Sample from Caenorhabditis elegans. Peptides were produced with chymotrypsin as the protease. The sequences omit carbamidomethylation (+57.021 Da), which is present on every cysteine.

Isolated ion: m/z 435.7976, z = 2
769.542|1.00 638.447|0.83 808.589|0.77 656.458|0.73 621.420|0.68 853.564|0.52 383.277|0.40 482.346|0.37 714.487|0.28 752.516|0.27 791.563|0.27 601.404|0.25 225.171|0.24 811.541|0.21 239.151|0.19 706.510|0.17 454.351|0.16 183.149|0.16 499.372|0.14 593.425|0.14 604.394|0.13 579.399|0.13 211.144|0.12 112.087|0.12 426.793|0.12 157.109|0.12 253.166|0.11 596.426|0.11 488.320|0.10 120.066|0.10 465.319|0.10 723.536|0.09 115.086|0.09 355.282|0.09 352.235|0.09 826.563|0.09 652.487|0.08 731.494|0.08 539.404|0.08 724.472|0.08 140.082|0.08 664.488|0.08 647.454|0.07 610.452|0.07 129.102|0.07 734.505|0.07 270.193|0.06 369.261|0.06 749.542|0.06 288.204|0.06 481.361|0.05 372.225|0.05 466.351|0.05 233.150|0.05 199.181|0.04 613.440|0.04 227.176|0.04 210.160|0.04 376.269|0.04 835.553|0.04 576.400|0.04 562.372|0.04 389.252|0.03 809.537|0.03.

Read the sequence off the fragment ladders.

The precursor has m/z 435.7976 and charge 2+, which gives a neutral mass of 869.581 Da.

The y series is read from the C-terminus and starts from water plus a proton (19.018):
y1 120.066: +101.048 = T
y2 233.150: +113.084 = L/I
y3 389.252: +156.102 = R
y4 488.320: +99.068 = V
y5 601.404: +113.084 = L/I
y6 714.487: +113.083 = L/I
Remaining mass between the last y ion and MH+: 156.10 = R

Start at 1.007 (a proton) and follow the b series from the N-terminus:
b2 270.193: +269.186 = a gap that fits L/I + R (order open)
b3 383.277: +113.084 = L/I
b4 482.346: +99.069 = V
b5 638.447: +156.101 = R
Interval from the last b ion to the full peptide (MH+ less H2O): 214.13 = a gap that fits L/I + T (order open)

Spectrum assigned to RLIVRIT (calc. 869.581 Da). Caveat: nothing in these steps tells L from I.

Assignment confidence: near certain, 99%
Assignments:
imm(R-NH3)	112.087
y1	120.066
y2	233.150
b2-NH3	253.166
b2	270.193
a3	355.282
internal IVR	369.261
y3-NH3	372.225
b6++	376.269
b3	383.277
y3	389.252
parent-H2O++	426.793
a4	454.351
b4-NH3	465.319
b4	482.346
y4	488.320
y5	601.404
a5	610.452
b5-NH3	621.420
b5	638.447
y6	714.487
b6-NH3	734.505